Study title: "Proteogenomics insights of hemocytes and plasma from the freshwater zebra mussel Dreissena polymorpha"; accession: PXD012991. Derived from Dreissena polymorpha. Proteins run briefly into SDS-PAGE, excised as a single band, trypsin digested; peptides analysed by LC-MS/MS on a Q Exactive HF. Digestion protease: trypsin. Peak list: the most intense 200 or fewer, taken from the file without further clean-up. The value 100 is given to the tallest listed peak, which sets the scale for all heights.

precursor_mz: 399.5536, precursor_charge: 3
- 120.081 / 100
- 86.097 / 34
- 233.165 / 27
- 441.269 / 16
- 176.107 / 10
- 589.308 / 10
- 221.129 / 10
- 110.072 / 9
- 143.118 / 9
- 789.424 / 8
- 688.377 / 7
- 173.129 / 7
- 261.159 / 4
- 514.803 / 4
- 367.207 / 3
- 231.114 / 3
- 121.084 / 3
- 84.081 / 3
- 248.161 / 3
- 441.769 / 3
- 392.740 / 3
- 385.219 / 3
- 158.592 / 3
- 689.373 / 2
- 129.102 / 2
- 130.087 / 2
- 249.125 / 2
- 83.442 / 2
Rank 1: FLFTVGFHTK - high, 99%
Calculated mass: 1195.6390 Da
Precursor error: -0.0 ppm
Cleavages seen: 6 of 9
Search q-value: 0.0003
Residues the ladder does not order: F1-L2, G6-F7, T9-K10
Annotated peaks: y2 (248.16) | y3 (385.22) | y5 (589.31) | y6 (688.38) | y7 (789.42) | b2 (261.16) | y1-18 (129.10) | y1-17 (130.09) | y3-18 (367.21) | a2 (233.17) | internal FT-28 (221.13) | internal FT-18 (231.11) | internal FT (249.13) | K-17 immonium (84.08) | L/I immonium (86.10) | H immonium (110.07) | F immonium (120.08) | F immonium M+1 (121.08)